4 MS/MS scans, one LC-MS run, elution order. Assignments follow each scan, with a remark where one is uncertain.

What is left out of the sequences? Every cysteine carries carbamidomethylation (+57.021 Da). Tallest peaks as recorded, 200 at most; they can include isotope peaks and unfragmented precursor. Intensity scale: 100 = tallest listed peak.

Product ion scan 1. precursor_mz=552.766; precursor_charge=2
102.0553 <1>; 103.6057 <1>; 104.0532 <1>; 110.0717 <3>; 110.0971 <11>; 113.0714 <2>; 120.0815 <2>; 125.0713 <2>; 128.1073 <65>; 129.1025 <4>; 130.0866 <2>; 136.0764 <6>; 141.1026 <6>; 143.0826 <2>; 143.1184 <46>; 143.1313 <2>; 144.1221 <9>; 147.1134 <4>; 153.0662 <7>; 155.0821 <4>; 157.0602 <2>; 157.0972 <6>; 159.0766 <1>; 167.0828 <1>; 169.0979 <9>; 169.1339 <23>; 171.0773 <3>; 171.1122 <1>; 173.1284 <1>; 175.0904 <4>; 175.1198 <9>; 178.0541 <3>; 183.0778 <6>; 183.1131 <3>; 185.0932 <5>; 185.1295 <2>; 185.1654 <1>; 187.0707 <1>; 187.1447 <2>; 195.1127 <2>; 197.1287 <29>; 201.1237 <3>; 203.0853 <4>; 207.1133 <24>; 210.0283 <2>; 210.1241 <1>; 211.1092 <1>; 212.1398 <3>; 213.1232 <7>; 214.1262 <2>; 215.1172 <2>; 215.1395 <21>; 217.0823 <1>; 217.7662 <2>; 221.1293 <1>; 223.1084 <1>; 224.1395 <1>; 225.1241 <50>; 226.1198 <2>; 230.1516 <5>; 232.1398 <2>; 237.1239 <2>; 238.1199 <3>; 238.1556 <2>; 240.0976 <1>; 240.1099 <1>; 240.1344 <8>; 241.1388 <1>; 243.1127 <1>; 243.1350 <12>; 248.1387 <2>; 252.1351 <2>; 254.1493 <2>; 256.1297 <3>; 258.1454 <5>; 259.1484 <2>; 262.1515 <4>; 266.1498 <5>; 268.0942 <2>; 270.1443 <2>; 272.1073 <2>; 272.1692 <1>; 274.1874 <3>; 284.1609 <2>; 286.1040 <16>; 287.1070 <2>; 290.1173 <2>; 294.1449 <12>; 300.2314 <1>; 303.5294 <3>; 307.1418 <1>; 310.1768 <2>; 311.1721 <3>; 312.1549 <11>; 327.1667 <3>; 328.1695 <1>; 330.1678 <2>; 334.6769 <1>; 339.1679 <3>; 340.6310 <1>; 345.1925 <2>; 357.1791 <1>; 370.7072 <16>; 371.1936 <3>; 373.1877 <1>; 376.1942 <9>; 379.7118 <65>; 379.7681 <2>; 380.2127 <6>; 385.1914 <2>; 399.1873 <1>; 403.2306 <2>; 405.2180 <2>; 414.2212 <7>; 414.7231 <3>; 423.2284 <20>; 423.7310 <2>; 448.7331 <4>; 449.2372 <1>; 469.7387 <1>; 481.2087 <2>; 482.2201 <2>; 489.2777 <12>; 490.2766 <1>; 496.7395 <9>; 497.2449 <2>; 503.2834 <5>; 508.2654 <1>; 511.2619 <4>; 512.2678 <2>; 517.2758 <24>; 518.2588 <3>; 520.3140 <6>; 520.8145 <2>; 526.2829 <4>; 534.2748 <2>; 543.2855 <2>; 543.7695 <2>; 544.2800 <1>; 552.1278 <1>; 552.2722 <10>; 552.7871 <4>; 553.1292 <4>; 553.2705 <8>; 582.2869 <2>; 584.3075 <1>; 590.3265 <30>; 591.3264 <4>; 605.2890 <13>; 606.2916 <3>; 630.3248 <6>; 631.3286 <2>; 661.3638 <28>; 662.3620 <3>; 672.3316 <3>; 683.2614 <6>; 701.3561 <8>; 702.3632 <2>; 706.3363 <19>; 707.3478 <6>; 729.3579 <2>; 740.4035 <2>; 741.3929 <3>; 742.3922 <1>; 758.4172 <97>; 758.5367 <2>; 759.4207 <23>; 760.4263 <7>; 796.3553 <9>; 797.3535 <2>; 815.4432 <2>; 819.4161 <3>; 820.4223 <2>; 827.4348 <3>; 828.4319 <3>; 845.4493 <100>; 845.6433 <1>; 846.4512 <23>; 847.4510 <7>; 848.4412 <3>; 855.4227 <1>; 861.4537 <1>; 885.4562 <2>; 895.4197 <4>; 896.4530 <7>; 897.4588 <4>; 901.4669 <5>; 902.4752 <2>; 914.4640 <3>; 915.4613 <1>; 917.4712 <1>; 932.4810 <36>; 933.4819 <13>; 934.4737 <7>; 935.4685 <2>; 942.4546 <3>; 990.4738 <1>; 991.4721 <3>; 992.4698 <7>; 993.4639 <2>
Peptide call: [Acetyl]-AGDLTSDEVR, probability 0.40
Labelled peaks: {"102.0553": "imm E", "143.0826": "a_2", "153.0662": "b_2-H2O", "171.0773": "b_2", "175.1198": "y_1", "268.0942": "b_3-H2O", "274.1874": "y_2", "286.1040": "b_3", "287.1070": "b_3 isotope", "294.1449": "y_5-H2O++", "371.1936": "a_4", "399.1873": "b_4", "403.2306": "y_3", "482.2201": "b_5-H2O", "518.2588": "y_4", "605.2890": "y_5", "606.2916": "y_5 isotope", "706.3363": "y_6", "819.4161": "y_7", "820.4223": "y_7 isotope", "991.4721": "y_9"}

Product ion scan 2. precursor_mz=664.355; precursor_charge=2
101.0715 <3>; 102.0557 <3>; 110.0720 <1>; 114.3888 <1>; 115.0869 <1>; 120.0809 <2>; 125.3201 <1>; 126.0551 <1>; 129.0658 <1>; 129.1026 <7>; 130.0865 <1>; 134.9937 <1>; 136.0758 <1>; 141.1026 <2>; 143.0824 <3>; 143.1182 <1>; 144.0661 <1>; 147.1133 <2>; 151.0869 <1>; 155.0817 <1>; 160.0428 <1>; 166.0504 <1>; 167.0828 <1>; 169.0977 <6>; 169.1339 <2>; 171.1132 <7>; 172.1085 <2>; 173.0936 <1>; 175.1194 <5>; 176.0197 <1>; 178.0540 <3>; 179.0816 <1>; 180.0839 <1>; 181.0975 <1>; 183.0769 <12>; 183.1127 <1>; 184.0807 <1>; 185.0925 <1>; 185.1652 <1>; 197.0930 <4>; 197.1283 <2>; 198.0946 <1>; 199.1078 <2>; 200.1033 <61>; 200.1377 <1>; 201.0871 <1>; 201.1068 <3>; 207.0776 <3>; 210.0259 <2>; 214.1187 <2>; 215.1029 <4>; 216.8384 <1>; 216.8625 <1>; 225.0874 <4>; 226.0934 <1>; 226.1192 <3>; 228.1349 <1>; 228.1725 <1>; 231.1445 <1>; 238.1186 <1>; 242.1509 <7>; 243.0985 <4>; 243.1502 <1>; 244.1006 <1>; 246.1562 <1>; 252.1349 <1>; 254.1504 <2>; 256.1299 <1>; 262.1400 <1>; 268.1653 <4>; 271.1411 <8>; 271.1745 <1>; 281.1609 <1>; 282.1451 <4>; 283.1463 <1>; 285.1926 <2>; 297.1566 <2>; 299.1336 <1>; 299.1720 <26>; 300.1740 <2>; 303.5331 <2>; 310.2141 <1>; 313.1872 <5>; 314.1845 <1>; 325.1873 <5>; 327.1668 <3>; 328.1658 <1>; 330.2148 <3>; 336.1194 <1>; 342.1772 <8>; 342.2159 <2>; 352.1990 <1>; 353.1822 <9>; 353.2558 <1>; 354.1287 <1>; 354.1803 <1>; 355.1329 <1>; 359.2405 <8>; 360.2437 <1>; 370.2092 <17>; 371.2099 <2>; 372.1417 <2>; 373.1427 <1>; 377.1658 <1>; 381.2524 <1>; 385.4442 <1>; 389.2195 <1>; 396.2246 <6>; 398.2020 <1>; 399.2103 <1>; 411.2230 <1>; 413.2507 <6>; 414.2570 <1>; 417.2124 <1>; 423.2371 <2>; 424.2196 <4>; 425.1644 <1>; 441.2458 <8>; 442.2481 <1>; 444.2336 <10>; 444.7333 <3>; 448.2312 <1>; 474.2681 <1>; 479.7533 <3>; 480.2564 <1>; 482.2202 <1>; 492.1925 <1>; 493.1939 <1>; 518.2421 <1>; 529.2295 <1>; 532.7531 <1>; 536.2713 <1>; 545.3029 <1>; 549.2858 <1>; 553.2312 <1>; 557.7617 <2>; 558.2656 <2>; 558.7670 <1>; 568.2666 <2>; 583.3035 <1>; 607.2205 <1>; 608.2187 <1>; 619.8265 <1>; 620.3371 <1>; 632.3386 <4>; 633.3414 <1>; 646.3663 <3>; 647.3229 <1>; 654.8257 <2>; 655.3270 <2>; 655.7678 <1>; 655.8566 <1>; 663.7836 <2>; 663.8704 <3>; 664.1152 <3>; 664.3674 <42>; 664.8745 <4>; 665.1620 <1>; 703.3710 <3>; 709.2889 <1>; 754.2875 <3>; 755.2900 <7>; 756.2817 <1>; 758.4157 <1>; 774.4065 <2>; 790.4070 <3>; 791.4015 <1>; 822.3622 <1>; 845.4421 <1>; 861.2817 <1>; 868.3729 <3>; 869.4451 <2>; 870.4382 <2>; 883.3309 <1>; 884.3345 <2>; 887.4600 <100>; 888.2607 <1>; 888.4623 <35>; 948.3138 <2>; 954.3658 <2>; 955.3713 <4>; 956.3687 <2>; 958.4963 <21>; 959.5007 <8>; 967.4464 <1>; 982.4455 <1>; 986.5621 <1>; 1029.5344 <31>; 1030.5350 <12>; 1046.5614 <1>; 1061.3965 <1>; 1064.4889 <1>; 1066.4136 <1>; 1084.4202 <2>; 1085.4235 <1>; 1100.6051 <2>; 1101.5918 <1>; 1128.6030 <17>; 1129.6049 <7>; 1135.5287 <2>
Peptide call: unassigned

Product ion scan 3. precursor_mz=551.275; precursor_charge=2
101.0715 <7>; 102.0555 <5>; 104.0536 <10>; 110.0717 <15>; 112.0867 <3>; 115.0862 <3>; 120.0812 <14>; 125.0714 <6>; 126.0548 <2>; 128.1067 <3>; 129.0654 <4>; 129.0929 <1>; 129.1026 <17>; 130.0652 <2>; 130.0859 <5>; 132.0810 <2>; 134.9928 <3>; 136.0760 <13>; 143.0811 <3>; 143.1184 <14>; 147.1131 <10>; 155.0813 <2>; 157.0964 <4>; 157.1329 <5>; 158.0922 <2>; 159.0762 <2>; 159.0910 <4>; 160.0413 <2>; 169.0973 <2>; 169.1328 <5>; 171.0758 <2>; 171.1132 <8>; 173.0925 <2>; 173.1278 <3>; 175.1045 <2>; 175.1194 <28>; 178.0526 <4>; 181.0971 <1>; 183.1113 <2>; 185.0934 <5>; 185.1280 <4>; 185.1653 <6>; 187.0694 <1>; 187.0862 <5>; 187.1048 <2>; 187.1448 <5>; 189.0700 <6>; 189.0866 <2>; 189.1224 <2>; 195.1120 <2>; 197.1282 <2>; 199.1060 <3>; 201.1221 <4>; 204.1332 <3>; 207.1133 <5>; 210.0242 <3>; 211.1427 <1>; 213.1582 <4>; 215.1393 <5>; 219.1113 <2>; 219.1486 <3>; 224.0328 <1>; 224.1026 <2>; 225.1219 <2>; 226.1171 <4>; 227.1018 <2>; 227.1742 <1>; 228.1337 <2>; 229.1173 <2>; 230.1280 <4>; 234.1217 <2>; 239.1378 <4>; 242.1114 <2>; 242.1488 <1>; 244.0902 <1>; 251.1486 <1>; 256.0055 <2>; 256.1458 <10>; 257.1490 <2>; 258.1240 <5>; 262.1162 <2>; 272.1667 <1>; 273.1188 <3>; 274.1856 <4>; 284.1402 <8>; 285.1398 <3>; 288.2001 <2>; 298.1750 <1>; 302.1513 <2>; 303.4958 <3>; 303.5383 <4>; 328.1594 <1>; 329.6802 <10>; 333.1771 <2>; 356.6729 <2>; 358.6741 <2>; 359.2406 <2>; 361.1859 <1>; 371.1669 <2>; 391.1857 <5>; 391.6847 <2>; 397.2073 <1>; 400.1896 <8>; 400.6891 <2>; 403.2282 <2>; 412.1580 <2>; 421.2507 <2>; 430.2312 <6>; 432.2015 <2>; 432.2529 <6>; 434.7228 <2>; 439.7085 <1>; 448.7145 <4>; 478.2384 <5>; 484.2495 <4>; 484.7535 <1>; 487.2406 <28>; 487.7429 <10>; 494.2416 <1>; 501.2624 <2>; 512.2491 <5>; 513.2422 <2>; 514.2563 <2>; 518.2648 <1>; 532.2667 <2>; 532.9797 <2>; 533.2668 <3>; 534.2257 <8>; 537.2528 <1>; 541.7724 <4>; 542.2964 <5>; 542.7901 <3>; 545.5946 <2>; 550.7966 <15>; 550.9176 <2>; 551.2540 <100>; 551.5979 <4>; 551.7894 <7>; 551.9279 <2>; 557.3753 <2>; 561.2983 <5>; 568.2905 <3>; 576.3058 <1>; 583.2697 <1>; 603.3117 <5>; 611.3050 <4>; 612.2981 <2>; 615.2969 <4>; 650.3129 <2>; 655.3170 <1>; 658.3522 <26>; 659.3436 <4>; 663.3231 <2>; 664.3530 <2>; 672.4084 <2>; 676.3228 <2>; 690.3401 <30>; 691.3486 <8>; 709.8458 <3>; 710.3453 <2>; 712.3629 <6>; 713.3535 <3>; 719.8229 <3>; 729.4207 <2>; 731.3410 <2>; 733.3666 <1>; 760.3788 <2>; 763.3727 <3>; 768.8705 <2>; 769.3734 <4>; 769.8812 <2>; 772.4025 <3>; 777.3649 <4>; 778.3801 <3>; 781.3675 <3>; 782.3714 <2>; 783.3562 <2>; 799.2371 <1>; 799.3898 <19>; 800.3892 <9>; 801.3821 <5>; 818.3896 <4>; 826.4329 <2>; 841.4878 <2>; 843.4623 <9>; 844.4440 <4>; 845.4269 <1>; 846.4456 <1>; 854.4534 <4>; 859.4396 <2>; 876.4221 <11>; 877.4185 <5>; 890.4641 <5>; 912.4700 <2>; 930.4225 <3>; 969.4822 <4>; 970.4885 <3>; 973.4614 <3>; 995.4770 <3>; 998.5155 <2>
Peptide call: GIEWNAPEGK selected as M+1, probability 0.65
Labelled peaks: {"102.0555": "imm E", "129.1026": "y_1-H2O", "130.0859": "y_1-NH3", "143.1184": "a_2", "147.1131": "y_1", "159.0910": "imm W", "171.1132": "b_2", "187.1048": "y_2-NH3", "204.1332": "y_2", "333.1771": "y_3", "430.2312": "y_4", "484.2495": "y_5-NH3", "501.2624": "y_5", "541.7724": "prec-H2O++", "615.2969": "y_6", "801.3821": "y_7", "930.4225": "y_8"}

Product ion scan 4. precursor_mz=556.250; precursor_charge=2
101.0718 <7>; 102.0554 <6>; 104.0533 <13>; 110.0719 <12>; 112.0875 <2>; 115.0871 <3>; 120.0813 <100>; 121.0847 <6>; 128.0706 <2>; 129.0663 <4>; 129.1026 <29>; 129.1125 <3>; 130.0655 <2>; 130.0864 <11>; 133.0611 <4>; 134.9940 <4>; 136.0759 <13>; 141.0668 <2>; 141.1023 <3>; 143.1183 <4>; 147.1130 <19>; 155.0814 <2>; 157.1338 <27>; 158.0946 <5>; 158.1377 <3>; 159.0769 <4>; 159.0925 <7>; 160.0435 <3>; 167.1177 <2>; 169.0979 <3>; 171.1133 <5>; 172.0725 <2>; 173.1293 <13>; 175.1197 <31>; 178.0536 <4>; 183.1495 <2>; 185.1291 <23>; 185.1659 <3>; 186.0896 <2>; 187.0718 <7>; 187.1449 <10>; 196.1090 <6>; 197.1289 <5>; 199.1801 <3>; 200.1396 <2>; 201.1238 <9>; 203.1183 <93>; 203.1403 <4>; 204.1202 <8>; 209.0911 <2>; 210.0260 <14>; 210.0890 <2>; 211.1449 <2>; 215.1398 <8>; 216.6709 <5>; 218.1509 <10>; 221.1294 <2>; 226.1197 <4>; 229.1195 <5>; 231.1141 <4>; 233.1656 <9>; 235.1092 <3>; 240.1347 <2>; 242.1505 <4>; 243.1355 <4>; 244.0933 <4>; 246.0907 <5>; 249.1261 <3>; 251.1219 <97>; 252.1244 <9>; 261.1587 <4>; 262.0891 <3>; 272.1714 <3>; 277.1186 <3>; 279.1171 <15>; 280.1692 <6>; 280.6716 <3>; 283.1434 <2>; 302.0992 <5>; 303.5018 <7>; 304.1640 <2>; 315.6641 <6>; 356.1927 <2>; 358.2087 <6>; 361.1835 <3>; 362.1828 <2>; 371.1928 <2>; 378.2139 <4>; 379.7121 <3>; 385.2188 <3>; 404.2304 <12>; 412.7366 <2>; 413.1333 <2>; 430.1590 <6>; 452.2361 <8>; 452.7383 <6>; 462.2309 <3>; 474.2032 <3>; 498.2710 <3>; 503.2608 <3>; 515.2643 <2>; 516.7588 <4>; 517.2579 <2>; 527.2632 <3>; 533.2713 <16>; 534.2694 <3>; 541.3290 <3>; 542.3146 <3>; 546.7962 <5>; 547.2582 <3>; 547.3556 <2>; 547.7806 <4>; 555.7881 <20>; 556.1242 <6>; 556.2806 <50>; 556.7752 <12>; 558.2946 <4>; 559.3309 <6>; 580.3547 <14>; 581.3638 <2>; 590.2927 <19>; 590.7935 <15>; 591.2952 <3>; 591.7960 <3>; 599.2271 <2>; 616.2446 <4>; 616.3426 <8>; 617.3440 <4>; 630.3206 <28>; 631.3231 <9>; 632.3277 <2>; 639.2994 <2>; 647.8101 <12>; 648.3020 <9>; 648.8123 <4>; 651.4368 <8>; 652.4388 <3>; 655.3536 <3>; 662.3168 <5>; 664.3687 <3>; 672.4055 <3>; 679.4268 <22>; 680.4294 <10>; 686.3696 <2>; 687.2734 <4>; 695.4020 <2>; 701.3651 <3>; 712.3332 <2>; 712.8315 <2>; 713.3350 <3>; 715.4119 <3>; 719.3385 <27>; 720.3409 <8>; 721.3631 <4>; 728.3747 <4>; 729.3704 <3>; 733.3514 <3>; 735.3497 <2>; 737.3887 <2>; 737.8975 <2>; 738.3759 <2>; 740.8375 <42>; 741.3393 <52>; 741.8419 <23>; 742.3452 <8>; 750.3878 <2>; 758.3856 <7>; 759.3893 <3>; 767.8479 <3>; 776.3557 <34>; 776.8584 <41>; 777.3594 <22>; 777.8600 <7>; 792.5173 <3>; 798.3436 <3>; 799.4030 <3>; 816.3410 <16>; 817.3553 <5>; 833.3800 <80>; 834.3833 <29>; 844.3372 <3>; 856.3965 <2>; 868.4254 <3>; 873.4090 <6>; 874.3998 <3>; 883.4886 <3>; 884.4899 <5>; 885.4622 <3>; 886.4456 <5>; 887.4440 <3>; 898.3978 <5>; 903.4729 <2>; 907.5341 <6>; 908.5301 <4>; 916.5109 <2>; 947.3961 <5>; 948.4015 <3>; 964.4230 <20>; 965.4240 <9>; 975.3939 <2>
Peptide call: no peptide assigned

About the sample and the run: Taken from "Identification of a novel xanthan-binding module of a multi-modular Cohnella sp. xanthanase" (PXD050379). The sample was taken from Cohnella sp. Experimental condition: strain: 56 VKM B-36720; genome: JAZDQE000000000; material: culture supernatant (secretome); extract: in-gel tryptic digest. Digestion of the proteins employed trypsin. Acquisition details: instrument Q Exactive HF, fragmentation HCD.